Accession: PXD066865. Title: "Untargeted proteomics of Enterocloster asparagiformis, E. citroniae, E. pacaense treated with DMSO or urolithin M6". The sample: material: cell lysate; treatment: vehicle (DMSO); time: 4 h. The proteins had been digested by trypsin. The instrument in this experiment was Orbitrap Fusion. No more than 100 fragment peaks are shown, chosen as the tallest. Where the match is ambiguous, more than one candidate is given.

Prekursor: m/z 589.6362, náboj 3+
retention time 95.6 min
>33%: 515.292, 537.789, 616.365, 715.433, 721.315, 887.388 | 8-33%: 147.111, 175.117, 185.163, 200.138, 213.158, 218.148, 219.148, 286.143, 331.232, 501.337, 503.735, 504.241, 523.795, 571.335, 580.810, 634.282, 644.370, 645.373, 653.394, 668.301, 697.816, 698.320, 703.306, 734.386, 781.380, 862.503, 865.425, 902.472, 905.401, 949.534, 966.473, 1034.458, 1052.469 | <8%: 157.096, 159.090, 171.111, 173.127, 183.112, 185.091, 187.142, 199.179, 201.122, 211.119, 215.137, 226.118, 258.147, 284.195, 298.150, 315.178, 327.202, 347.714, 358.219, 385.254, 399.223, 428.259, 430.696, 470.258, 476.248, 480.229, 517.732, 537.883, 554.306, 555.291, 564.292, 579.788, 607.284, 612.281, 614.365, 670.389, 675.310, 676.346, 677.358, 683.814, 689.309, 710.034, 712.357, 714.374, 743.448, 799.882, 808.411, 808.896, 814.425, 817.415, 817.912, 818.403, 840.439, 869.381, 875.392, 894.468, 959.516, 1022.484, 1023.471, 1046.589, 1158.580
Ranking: {"KFGGDESPSFVN[+0.9840]GILAK": "99%"}
Calculated monoisotopic mass: 1765.8887 Da; Precursor error: -1.1 ppm; Intensity explained: 47%; Cleavages seen: 10 of 16; Order taken from the database: K1-E6, G13-I14
Peak assignments: 147.111 -> y1+; 157.096 -> int(SP-CO); 171.111 -> int(GI); 185.091 -> int(SP); 200.138 -> y2-H2O+; 201.122 -> y2-NH3+; 218.148 -> y2+; 284.195 -> int(GIL); 315.178 -> b3-H2O+; 331.232 -> y3+; 358.219 -> y7++; 399.223 -> int(N[+0.9840]GIL); 501.337 -> y5+; 515.292 -> y10-NH3++; 517.732 -> b10-H2O++; 523.795 -> y10++; 616.365 -> y6+; 634.282 -> b6+; 703.306 -> b7-H2O+; 715.433 -> y7+; 721.315 -> b7+; 862.503 -> y8+; 887.388 -> b9-H2O+; 905.401 -> b9+; 949.534 -> y9+; 1034.458 -> b10-H2O+; 1046.589 -> y10+; 1052.469 -> b10+